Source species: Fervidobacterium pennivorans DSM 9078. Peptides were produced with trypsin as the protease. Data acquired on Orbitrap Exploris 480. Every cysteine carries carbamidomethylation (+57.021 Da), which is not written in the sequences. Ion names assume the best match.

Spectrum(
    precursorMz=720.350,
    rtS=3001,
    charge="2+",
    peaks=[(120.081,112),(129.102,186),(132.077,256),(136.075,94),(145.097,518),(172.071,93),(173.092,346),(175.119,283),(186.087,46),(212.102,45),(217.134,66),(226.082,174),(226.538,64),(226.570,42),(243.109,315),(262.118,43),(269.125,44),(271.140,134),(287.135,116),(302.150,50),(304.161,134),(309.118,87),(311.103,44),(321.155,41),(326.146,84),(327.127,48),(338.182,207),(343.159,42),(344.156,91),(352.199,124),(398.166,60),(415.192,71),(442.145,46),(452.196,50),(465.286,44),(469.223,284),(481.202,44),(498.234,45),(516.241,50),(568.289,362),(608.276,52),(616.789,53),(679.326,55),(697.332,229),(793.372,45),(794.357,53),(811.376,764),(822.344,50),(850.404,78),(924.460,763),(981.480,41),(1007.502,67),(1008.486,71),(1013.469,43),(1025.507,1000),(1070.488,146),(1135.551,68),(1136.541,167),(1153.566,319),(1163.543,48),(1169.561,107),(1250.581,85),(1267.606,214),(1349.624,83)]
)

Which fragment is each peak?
[(175.119, "y1"), (338.182, "y2"), (469.223, "y3"), (568.289, "y4"), (697.332, "y5"), (811.376, "y6"), (924.460, "y7"), (1025.507, "y8"), (1153.566, "y9"), (1267.606, "y10"), (173.092, "b2"), (287.135, "b3"), (415.192, "b4"), (516.241, "b5"), (321.155, "y2-NH3"), (452.196, "y3-NH3"), (679.326, "y5-H2O"), (793.372, "y6-H2O"), (1007.502, "y8-H2O"), (1008.486, "y8-NH3"), (1135.551, "y9-H2O"), (1136.541, "y9-NH3"), (1250.581, "y10-NH3"), (269.125, "b3-H2O"), (398.166, "b4-NH3"), (498.234, "b5-H2O"), (145.097, "a2"), (186.087, "internal AN"), (243.109, "internal NQ"), (326.146, "internal NQT-H2O"), (343.159, "internal NEV"), (344.156, "internal NQT"), (136.075, "immonium Y")]

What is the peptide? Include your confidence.
1. TANQTLNEVMYR (confidence 99%)

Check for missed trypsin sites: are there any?
Count: 0.